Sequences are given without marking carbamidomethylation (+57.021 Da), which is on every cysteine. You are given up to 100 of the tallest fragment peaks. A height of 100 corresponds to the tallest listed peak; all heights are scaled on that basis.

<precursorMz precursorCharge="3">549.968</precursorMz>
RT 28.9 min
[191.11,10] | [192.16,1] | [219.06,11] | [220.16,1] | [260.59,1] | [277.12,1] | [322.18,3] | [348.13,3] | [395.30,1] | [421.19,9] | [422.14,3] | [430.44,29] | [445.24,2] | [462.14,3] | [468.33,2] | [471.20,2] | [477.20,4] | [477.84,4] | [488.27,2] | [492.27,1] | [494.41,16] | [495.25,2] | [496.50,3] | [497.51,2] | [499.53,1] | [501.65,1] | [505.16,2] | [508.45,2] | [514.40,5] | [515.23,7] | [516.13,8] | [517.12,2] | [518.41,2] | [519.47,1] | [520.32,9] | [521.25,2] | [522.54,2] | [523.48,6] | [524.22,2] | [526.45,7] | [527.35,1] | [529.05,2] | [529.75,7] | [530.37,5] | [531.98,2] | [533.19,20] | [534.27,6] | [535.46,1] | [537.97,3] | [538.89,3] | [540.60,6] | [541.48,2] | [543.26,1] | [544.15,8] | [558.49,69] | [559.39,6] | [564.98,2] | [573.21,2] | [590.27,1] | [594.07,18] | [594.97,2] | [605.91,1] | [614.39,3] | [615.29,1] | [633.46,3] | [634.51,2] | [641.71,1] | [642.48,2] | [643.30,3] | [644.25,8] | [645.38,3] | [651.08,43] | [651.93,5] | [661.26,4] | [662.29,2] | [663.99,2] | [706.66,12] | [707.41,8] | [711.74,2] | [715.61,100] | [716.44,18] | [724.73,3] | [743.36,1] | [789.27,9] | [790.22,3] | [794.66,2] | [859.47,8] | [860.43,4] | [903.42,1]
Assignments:
m/z 191.11: a2
m/z 219.06: b2
m/z 322.18: y2
m/z 348.13: b3
m/z 421.19: y3
m/z 422.14: y3 13C
m/z 430.44: y7++
m/z 462.14: b4
m/z 494.41: y8++
m/z 515.23: b5-H2O
m/z 516.13: b5-NH3
m/z 517.12: b5-NH3 13C
m/z 520.32: y4
m/z 521.25: y4 13C
m/z 529.75: y9++
m/z 533.19: b5
m/z 534.27: b5 13C
m/z 558.49: y10++
m/z 594.07: y11++
m/z 614.39: b12++
m/z 633.46: y5
m/z 634.51: y5 13C
m/z 644.25: b7-NH3
m/z 645.38: b7-NH3 13C
m/z 651.08: y12++
m/z 661.26: b7
m/z 662.29: b7 13C
m/z 715.61: y13++
m/z 789.27: b8 or y14++
m/z 859.47: y7
m/z 860.43: y7 13C
Ranked matches: {"AFENAGAKPEIVVFR": "99%"}
Chemical formula: C76H118N20O21
Calculated monoisotopic mass: 1646.8780 Da
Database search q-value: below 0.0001

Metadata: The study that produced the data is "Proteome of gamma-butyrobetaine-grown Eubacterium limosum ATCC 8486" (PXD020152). organism=Eubacterium limosum. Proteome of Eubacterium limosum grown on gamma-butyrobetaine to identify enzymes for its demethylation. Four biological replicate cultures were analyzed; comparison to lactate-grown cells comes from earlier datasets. Conditions of this sample: strain: ATCC 8486; genome: CP019962.1; material: cells; treatment: gamma-butyrobetaine as growth substrate; dose: 50 mM; medium: defined anaerobic low salt medium. Protein digestion was performed with trypsin. Measured on Orbitrap Fusion. Fragment tolerance: 0.5 m/z.